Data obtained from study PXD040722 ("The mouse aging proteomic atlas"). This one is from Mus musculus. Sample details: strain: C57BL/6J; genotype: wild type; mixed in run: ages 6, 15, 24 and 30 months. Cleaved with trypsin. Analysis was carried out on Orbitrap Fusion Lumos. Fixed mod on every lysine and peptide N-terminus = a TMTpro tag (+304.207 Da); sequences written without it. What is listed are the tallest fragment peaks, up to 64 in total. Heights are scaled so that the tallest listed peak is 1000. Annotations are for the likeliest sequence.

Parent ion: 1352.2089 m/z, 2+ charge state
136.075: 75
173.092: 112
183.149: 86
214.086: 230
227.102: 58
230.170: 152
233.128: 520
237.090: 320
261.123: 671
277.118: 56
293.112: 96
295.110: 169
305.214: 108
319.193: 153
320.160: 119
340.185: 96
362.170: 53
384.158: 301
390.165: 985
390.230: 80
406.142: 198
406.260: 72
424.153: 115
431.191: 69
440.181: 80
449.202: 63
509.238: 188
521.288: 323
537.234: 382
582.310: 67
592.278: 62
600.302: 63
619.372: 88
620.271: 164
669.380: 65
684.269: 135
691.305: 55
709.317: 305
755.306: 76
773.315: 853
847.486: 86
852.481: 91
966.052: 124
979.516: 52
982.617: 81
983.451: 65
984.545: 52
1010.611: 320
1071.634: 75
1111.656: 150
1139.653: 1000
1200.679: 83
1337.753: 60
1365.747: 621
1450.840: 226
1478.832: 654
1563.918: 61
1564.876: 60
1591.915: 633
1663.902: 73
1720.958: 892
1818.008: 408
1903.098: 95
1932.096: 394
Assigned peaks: y(2) +M(+15.99)A = 237.090, y(3) +F = 384.158, y(6) +PYE = 773.315, y(8) +PI = 983.451, b(1) +T = 406.260, b(2) +N(+0.98) = 521.288, b(4) +GK = 1010.611, b(5) +E = 1139.653, b(7) +PE = 1365.747, b(8) +L = 1478.832, b(9) +L = 1591.915, b(10) +E = 1720.958, b(11) +P = 1818.008, b(12)^2+ +I = 966.052, y(2)-64 = 173.092, y(3)-64 = 320.160, y(4)-64 = 449.202, y(6)-64 = 709.317, y(6)-18 = 755.306, a(4) = 982.617, a(5) = 1111.656, a(7) = 1337.753, a(8) = 1450.840, a(9) = 1563.918, EP internal = 227.102, PY-28 internal = 233.128, PY internal = 261.123, EF internal = 277.118, YE internal = 293.112, FM(+15.99) internal = 295.110, PEL internal = 340.185, PYE internal = 390.165, EFM(+15.99)-18 internal = 406.142, EFM(+15.99) internal = 424.153, YEF internal = 440.181, PYEF internal = 537.234, PELLE internal = 582.310, PIPYE internal = 600.302, GKE internal = 619.372, PYEFM(+15.99) internal = 684.269, immonium Y = 136.075, cleaved tag = 305.214
Call: TN(+0.98)GKEPELLEPIPYEFM(+15.99)A (prob. 0.99)
Theoretical neutral mass: 2702.4010 Da
Cleavages seen: 12 of 17
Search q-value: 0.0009
Protein match: Large ribosomal subunit protein eL21 (Rpl21, O09167)
Protein's organism: Mus musculus